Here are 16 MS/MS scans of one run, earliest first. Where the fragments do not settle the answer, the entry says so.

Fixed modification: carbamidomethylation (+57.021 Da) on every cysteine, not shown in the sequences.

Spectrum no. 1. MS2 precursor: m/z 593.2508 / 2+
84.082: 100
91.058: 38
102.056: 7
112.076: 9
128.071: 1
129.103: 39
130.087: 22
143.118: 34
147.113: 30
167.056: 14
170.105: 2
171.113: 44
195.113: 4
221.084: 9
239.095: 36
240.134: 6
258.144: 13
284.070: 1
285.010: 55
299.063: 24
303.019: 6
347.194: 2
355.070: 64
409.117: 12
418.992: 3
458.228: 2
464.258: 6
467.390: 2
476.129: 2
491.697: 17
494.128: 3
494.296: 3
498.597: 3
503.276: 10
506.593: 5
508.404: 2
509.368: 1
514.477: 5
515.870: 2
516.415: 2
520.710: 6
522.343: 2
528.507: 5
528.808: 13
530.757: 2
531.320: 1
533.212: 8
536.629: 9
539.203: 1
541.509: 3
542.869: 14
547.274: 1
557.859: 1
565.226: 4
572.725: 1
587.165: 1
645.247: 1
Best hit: none found

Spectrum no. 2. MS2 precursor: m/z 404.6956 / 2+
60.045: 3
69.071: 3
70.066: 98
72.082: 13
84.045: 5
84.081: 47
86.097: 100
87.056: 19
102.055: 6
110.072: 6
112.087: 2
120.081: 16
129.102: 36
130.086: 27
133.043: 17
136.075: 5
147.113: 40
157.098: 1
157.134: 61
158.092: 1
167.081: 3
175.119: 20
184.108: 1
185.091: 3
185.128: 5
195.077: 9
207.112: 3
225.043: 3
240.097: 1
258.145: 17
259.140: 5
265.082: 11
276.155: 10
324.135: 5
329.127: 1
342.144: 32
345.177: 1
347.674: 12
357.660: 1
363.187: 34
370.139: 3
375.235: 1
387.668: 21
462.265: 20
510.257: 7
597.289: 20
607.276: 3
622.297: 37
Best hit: NPSFSEK, probability 0.95
Modifications: none; Precursor mass error: +0.5 ppm; Explained intensity: 51%
Marked peaks: 147.11 -> y1, 276.16 -> y2, 363.19 -> y3, 510.26 -> y4, 597.29 -> y5, 347.67 -> y6²⁺, 129.10 -> y1-H2O, 130.09 -> y1-NH3, 258.15 -> y2-H2O, 345.18 -> y3-H2O, 195.08 -> b2-NH3, 87.06 -> a1, 184.11 -> a2, 60.05 -> immonium S, 70.07 -> immonium P, 84.05 -> immonium E-H2O, 84.08 -> immonium K-NH3, 102.06 -> immonium E, 120.08 -> immonium F

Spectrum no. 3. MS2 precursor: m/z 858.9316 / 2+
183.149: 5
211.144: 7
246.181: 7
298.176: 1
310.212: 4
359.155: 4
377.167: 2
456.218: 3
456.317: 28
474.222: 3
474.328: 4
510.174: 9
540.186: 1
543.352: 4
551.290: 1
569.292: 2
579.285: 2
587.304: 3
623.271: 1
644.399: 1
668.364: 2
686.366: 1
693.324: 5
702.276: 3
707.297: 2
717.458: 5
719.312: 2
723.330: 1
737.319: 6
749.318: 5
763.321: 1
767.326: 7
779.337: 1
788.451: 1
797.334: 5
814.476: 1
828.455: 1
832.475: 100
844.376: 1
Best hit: SPSSPLQTEPHPQSPK, probability 0.40
Marked peaks: 359.16 -> b4, 569.29 -> b6, 551.29 -> b6-H2O

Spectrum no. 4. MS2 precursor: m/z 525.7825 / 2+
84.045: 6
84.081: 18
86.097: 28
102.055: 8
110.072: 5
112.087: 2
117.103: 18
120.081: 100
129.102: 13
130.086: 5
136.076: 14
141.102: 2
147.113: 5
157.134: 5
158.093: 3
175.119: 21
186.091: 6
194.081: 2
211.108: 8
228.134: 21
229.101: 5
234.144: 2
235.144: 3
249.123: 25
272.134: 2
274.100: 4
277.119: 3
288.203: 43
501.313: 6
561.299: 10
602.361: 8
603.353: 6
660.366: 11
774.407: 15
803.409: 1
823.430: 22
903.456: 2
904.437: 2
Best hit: VQYVSADLR, probability 0.90
Modifications: none; Precursor mass error: -0.1 ppm; Explained intensity: 41%
Marked peaks: 175.12 -> y1, 288.20 -> y2, 561.30 -> y5, 660.37 -> y6, 823.43 -> y7, 228.13 -> b2, 158.09 -> y1-NH3, 211.11 -> b2-NH3, 84.05 -> immonium Q-NH3, 86.10 -> immonium L/I, 112.09 -> immonium R-NH3, 136.08 -> immonium Y
Further peaks fit a co-eluting peptide: FEGDTLVNR [z=2] - 277.12 -> b2, 501.31 -> y4, 602.36 -> y5, 774.41 -> y7, 903.46 -> y8

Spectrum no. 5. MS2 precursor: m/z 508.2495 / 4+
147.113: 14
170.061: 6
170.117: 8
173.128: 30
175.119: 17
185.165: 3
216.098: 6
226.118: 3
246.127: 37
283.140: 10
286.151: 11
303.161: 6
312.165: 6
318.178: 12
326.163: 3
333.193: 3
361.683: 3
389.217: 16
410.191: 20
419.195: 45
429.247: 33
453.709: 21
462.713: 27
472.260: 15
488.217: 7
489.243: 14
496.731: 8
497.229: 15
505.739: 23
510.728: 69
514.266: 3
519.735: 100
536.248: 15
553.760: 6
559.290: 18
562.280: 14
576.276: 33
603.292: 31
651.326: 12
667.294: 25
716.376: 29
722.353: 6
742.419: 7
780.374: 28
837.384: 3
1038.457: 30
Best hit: ELRDHADSNIVIMM(+15.99)AGNK, probability 0.95
Modifications: oxidation on M14; Precursor mass error: -1.6 ppm; Explained intensity: 66%
Marked peaks: 147.11 -> y1, 318.18 -> y3, 389.22 -> y4, 536.25 -> y5, 667.29 -> y6, 780.37 -> y7, 514.27 -> b4, 651.33 -> b5, 326.16 -> b5²⁺, 722.35 -> b6, 361.68 -> b6²⁺, 837.38 -> b7, 419.20 -> b7²⁺, 462.71 -> b8²⁺, 1038.46 -> b9, 519.74 -> b9²⁺, 576.28 -> b10²⁺, 603.29 -> y6-CH4SO, 716.38 -> y7-CH4SO, 497.23 -> b4-NH3, 410.19 -> b7-H2O²⁺, 453.71 -> b8-H2O²⁺, 510.73 -> b9-H2O²⁺

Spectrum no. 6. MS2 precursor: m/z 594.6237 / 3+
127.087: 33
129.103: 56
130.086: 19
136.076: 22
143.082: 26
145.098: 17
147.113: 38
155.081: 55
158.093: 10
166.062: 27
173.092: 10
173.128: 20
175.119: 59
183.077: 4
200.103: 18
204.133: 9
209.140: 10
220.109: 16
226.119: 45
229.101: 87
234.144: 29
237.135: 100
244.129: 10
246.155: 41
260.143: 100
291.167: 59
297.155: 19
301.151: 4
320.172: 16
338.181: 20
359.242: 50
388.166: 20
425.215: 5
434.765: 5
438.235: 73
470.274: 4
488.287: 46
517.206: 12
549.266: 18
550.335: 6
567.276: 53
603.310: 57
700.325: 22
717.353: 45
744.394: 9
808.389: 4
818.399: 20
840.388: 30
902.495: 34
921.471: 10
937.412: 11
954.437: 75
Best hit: unassigned

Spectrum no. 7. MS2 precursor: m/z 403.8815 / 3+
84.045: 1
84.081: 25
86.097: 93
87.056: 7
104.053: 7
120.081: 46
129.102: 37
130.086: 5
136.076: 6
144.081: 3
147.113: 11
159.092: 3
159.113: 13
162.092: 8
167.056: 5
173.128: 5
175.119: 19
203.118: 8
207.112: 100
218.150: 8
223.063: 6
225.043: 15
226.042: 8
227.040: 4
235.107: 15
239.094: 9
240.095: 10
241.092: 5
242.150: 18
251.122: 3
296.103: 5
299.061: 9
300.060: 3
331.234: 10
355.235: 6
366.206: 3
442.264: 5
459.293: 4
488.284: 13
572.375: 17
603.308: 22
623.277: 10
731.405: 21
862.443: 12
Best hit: ISFMKDELAR, probability 0.99
Modifications: none; Precursor mass error: +0.3 ppm; Explained intensity: 41%
Marked peaks: 175.12 -> y1, 488.28 -> y4, 603.31 -> y5, 731.41 -> y6, 366.21 -> y6²⁺, 862.44 -> y7, 173.13 -> a2, 84.05 -> immonium E-H2O, 84.08 -> immonium K-NH3, 86.10 -> immonium L/I, 104.05 -> immonium M, 120.08 -> immonium F

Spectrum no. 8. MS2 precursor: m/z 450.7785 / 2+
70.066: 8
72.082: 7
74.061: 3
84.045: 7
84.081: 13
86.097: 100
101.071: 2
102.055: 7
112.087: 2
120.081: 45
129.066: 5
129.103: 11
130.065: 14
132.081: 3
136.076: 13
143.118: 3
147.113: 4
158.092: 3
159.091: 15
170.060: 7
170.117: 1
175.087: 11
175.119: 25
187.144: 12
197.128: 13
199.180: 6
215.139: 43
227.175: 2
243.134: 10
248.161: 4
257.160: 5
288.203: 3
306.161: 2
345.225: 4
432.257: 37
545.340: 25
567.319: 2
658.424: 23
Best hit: EILLSAVR, probability 0.90
Modifications: none; Precursor mass error: -1.7 ppm; Explained intensity: 61%
Marked peaks: 175.12 -> y1, 345.23 -> y3, 432.26 -> y4, 545.34 -> y5, 658.42 -> y6, 243.13 -> b2, 158.09 -> y1-NH3, 257.16 -> y2-NH3, 102.06 -> a1, 215.14 -> a2, 199.18 -> internal IL-CO, 227.18 -> internal IL, 72.08 -> immonium V, 84.05 -> immonium E-H2O, 86.10 -> immonium L/I, 112.09 -> immonium R-NH3

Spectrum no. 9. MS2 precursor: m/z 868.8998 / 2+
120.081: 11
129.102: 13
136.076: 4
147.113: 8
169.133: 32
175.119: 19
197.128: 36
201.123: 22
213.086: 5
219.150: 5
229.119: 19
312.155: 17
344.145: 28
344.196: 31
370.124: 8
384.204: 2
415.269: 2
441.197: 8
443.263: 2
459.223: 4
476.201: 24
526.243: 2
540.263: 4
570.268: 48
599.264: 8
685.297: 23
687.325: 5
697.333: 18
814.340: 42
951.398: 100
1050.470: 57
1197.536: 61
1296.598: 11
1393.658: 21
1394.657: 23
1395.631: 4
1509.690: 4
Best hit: VEDPVFVHEDTYMR, probability 0.99
Modifications: none; Precursor mass error: -1.5 ppm; Explained intensity: 94%
Marked peaks: 175.12 -> y1, 570.27 -> y4, 685.30 -> y5, 814.34 -> y6, 951.40 -> y7, 476.20 -> y7²⁺, 1050.47 -> y8, 1197.54 -> y9, 599.26 -> y9²⁺, 1296.60 -> y10, 1393.66 -> y11, 697.33 -> y11²⁺, 229.12 -> b2, 344.15 -> b3, 441.20 -> b4, 540.26 -> b5, 687.33 -> b6, 201.12 -> a2, 169.13 -> internal PV-CO, 197.13 -> internal PV, 213.09 -> internal DP, 312.16 -> internal DPV, 344.20 -> internal PVF, 384.20 -> internal FVH, 443.26 -> internal PVFV, 459.22 -> internal DPVF, 120.08 -> immonium F, 136.08 -> immonium Y, 1394.66 -> y11 13C

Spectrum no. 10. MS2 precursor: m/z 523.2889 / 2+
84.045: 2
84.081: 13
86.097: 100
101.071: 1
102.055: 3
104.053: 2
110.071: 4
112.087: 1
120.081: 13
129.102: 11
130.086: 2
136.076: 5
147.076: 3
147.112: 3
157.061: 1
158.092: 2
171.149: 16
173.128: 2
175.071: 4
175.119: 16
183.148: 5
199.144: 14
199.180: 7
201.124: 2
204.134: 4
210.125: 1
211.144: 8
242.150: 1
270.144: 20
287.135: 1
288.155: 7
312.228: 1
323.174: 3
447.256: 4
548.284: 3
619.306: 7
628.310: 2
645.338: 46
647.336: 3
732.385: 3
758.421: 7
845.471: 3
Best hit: SSIIPLMER, probability 0.90
Modifications: none; Precursor mass error: -0.5 ppm; Explained intensity: 67%
Marked peaks: 175.12 -> y1, 548.28 -> y4, 645.34 -> y5, 323.17 -> y5²⁺, 758.42 -> y6, 175.07 -> b2, 288.16 -> b3, 158.09 -> y1-NH3, 287.14 -> y2-NH3, 628.31 -> y5-NH3, 157.06 -> b2-H2O, 270.14 -> b3-H2O, 147.08 -> a2, 173.13 -> internal SI-CO, 183.15 -> internal IP-CO, 201.12 -> internal SI, 211.14 -> internal IP, 84.05 -> immonium E-H2O, 86.10 -> immonium L/I, 102.06 -> immonium E, 104.05 -> immonium M, 112.09 -> immonium R-NH3
Further peaks fit a co-eluting peptide: VVLIGDSGVGK [z=2] - 147.11 -> y1, 199.14 -> b2, 204.13 -> y2, 312.23 -> b3, 447.26 -> y5, 619.31 -> y7, 732.39 -> y8, 845.47 -> y9

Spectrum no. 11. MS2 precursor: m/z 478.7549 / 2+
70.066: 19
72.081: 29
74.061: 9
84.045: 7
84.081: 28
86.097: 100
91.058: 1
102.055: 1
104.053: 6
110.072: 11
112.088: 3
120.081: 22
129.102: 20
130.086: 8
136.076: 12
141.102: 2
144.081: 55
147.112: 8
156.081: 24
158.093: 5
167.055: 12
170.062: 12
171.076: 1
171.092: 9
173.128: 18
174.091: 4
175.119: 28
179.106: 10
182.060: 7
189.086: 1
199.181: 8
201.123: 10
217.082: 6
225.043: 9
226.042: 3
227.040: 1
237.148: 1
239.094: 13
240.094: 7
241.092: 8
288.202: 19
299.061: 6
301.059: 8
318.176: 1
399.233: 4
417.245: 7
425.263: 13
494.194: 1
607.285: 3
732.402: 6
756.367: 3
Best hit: SLHMAELR, probability 0.35
Marked peaks: 175.12 -> y1, 288.20 -> y2, 417.25 -> y3, 201.12 -> b2, 158.09 -> y1-NH3, 399.23 -> y3-H2O, 173.13 -> a2, 84.05 -> immonium E-H2O, 86.10 -> immonium L/I, 102.06 -> immonium E, 104.05 -> immonium M, 110.07 -> immonium H, 112.09 -> immonium R-NH3

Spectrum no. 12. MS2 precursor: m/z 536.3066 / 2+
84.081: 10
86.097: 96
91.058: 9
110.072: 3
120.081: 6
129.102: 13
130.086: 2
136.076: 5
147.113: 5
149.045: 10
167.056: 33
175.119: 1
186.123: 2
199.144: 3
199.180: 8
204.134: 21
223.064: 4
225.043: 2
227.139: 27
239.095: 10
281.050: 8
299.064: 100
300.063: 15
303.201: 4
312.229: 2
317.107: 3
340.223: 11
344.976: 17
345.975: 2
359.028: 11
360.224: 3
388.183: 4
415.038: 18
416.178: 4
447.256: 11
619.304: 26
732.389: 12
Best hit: unknown

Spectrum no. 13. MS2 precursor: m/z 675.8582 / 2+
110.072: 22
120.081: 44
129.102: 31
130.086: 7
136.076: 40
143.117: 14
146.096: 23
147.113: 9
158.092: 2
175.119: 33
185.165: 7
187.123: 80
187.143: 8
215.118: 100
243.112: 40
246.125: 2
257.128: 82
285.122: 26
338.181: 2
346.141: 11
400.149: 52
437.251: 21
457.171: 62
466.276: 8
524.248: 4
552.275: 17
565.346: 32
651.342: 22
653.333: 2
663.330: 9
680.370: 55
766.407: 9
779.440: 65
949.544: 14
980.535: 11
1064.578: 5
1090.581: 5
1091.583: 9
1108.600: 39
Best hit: unidentified

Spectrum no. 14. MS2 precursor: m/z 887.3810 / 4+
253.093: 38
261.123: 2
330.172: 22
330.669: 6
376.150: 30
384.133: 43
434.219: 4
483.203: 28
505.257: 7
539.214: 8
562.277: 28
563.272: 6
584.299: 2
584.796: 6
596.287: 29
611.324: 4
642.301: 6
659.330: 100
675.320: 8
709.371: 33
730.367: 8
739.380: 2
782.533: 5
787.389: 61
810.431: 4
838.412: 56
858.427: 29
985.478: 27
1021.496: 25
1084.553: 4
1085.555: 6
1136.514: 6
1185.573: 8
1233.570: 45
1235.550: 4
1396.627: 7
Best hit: unknown

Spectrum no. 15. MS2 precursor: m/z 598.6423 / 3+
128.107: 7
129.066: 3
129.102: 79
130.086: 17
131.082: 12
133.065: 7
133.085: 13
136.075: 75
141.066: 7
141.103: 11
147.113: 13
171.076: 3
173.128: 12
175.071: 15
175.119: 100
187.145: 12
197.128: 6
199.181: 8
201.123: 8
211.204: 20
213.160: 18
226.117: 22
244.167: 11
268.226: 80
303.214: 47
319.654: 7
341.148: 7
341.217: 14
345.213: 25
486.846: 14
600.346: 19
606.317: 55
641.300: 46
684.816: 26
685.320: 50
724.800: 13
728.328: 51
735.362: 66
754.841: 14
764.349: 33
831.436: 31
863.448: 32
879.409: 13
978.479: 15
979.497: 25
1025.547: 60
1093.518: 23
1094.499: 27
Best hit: no confident match

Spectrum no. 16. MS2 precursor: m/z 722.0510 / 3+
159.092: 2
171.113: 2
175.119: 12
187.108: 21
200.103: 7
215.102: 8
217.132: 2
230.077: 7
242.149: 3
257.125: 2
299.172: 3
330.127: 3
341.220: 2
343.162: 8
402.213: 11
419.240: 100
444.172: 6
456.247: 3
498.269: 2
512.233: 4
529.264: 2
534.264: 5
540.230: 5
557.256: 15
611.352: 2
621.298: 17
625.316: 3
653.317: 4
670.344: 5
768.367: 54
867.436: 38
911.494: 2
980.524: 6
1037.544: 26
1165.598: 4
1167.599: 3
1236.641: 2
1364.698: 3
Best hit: unassigned

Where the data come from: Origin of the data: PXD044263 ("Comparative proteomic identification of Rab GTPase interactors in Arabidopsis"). This one is from Arabidopsis thaliana. The study sought candidate interactors of post-Golgi Rab GTPases in Arabidopsis roots. GFP-tagged RAB-A5c, RAB-A2a and RAB-G3f were pulled down with anti-GFP beads from crosslinked microsomes, with untagged wild-type Col-0 plants as control, about three replicates per line. Interactor lists were ranked by comparing the proteomes. Proteolysis was carried out with trypsin. Analysis was carried out on Q Exactive.